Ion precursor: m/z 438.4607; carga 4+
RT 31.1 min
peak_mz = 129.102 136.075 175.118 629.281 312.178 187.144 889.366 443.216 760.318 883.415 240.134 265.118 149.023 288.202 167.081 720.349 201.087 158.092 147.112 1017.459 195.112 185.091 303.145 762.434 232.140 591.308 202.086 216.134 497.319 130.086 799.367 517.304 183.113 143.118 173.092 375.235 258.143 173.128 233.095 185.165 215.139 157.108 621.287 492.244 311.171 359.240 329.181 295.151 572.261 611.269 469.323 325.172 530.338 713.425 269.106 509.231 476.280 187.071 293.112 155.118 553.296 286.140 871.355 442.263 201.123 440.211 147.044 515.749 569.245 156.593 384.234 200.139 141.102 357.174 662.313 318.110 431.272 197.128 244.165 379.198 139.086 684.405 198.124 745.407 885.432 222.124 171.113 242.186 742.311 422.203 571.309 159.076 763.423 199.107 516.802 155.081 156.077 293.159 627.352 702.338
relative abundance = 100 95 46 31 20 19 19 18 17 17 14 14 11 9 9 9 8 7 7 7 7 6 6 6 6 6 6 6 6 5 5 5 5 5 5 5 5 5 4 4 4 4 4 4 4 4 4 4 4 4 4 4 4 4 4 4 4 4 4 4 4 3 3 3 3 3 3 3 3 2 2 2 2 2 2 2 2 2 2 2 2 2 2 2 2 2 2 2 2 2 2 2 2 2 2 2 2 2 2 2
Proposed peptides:
1) YEKAEIKEMGEMHR | near certain
Modifications: none | Calculated mass: 1749.8178 Da | Precursor mass error: -2.4 ppm | Explained intensity: 50% | Bond coverage: 11 of 13 | Protein's organism: Homo sapiens | Neutral mass: 1749.814 Da | Residues whose order the peaks leave open: Y1-E2, K3-A4
Peak assignments:
imm Y: 136.075
y(1): 175.118
y(5): 629.281
y(2): 312.178
y(7): 889.366
y(3): 443.216
y(6): 760.318
internal EK-H2O: 240.134
a(2): 265.118
internal AE: 201.087
y(1)-NH3: 158.092
y(8): 1017.459
internal AE-CO: 173.092
internal EK: 258.143
y(1)-H2O: 157.108
b(5): 621.287
b(4): 492.244
internal EKA-H2O: 311.171
internal EKA: 329.181
y(2)-NH3: 295.151
y(4): 572.261
y(5)-H2O: 611.269
internal MH: 269.106
y(8)^2+: 509.231
internal GE: 187.071
b(2): 293.112
y(7)-H2O: 871.355
internal KAEI: 442.263
y(2)^2+: 156.593
internal KA: 200.139
internal EMG: 318.110
internal IK: 242.186
y(6)-H2O: 742.311
internal GE-CO: 159.076

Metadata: Biological source: Homo sapiens. The sample: material: colon mucosa biopsy; clinical group: rheumatoid arthritis, gastrointestinal healthy; method: label-free LC-MS/MS, Q Exactive Plus, positive DDA. The enzyme used for digestion was trypsin. Which fragmentation method? HCD.